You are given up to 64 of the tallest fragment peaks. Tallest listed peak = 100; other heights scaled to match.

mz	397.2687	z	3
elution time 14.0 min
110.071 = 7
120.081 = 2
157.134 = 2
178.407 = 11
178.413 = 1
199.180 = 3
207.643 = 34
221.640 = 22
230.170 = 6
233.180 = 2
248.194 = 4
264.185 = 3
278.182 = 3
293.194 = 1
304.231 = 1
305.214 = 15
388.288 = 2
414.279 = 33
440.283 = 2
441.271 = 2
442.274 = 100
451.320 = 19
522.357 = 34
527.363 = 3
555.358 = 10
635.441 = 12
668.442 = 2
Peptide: LTARILAK[TMTpro]
Assignment confidence: fair, 80%
Also possible: another sequence or form (speculative, 20%)
Precursor neutral mass: 1188.784 Da
Peak labels:
221.64 → b4 2+
278.18 → b5 2+
305.21 → whole tag
414.28 → a4
442.27 → b4
451.32 → y1
522.36 → y2
527.36 → a5
555.36 → b5
635.44 → y3
668.44 → b6

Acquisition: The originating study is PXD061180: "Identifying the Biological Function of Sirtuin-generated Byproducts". The analysed material came from Homo sapiens. The sample: strain: HCT116; material: cell lysate; extract: soluble fraction after 48-58 °C heat gradient; multiplexed treatments: water control, O-acetyl-ADP-ribose, ADP-ribose, nicotinamide, NAD, AMP (1 mM each). Proteins were subjected to digestion with trypsin. Spectra were acquired by HCD fragmentation; the instrument was Orbitrap Fusion Lumos.